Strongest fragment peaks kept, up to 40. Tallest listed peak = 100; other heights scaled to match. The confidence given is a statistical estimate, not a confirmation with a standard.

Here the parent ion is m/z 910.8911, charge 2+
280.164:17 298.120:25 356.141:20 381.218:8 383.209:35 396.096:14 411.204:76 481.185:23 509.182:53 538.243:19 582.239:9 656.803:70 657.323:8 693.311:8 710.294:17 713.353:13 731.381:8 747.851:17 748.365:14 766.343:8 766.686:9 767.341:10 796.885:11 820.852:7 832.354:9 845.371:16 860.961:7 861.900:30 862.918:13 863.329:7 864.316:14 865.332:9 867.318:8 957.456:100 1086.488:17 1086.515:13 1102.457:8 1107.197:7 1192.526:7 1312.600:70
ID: MPS[Phospho]IPEEPEQGELER - confident
Calculated monoisotopic mass: 1819.7699 Da; Mass error: -1.3 ppm; Protein: Striated muscle preferentially expressed protein kinase (SPEG, Q15772); Protein's organism: Homo sapiens; Neutral mass: 1819.768 Da; Order not shown by the fragments: P2-S3, P5-E6, P8-E9, Q10-R15
Assignments:
y_8 957.456
b_4-H3PO4 411.204
y_11 1312.600
y_11++ 656.803
b_4 509.182
p-H3PO4++ 861.900
b_3-H3PO4 298.120
a_4 481.185
y_13-H3PO4++ 747.851
int. PEEPEQ 710.294
y_14++ 845.371
b_7 864.316
b_3 396.096
y_12++ 713.353
y_9 1086.515
int. PEEPE 582.239
y_6 731.381
b_7-H3PO4 766.343

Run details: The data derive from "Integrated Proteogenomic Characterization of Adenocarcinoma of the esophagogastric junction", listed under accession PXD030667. Sample: Homo sapiens. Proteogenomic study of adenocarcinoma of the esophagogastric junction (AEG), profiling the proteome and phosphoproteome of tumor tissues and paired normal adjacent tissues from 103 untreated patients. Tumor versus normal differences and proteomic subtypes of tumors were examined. Protease for the digest: trypsin. The measurements were made on autoflex.